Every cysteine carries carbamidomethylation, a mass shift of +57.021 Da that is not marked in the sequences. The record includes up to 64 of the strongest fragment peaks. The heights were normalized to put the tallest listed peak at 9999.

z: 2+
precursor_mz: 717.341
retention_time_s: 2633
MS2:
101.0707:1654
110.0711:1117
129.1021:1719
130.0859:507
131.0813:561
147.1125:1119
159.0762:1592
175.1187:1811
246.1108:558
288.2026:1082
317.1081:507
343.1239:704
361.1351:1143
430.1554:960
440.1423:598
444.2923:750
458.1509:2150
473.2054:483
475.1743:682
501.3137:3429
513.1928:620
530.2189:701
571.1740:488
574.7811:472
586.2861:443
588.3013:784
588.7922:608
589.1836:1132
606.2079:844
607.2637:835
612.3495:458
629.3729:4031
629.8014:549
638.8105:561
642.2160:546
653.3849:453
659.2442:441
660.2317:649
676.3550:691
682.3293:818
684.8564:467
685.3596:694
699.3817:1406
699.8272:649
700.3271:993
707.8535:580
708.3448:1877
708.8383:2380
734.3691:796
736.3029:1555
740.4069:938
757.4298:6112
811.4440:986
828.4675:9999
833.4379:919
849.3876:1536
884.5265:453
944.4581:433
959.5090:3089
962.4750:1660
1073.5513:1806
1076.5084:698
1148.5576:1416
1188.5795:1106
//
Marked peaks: y8 828.4675, y7 757.4298, y6 629.3729, y5 501.3137, y9 959.5090, b5-NH3 458.1509, y1 175.1187, y10 1073.5513, imm(Q) 101.0707, b2 159.0762, b4 361.1351, y11 1188.5795, y2 288.2026, y8-NH3 811.4440, y7-NH3 740.4069, y4 444.2923, b4-H2O 343.1239, b5 475.1743, b7-NH3 660.2317, a2 131.0813, b3 246.1108, y12-NH3²⁺ 629.8014, int(SDN) 317.1081, y6-NH3 612.3495, b7-H2O 659.2442
Assignment: TGSDNMAQQGGVIR - confident, 99%
Formula: C56H96N20O22S
Calculated mass: 1432.6729 Da
Intensity explained: 57%
Bond coverage: 11 of 13
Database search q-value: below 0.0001
Precursor neutral mass: 1432.667 Da

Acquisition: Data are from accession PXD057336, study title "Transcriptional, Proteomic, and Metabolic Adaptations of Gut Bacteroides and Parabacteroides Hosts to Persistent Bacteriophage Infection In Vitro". Digestion protease: trypsin. The spectra come from Orbitrap Exploris 480, and fragmentation was by HCD.